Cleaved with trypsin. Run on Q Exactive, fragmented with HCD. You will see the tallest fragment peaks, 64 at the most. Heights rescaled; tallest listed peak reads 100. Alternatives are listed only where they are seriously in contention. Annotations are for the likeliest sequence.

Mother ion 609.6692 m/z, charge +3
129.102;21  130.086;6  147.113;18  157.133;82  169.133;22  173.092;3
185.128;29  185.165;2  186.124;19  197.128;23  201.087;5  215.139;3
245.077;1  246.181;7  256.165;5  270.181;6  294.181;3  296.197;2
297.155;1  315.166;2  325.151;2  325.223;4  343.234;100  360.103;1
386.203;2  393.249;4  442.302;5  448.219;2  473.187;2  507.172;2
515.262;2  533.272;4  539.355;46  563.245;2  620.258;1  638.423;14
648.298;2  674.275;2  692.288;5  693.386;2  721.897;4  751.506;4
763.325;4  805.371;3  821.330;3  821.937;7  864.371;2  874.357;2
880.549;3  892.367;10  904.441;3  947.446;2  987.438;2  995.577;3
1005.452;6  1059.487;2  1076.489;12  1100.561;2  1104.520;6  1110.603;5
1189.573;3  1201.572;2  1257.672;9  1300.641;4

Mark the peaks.
147.11 y1; 246.18 y2; 343.23 y3; 442.30 y4; 539.36 y5; 270.18 y5++; 638.42 y6; 751.51 y7; 880.55 y8; 995.58 y9; 1110.60 y10; 1257.67 y11; 693.39 y12++; 721.90 y13++; 821.94 y15++; 185.13 b2; 256.17 b3; 947.45 b9; 1076.49 b10; 1189.57 b11; 129.10 y1-H2O; 130.09 y1-NH3; 325.22 y3-H2O; 157.13 a2; 169.13 internal VP-CO; 173.09 internal AE-CO; 186.12 internal GK; 197.13 internal VP; 201.09 internal AE; 245.08 internal DE; 294.18 internal PVP; 296.20 internal VPV; 297.16 internal EGK-H2O; 315.17 internal EGK; 360.10 internal DDE; 386.20 internal AEGK; 393.25 internal VPVP; 448.22 internal GKFD; 473.19 internal DDEI; 507.17 internal FDDE

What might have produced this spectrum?
1. AIAEGKFDDEIVPVPVK [0.99]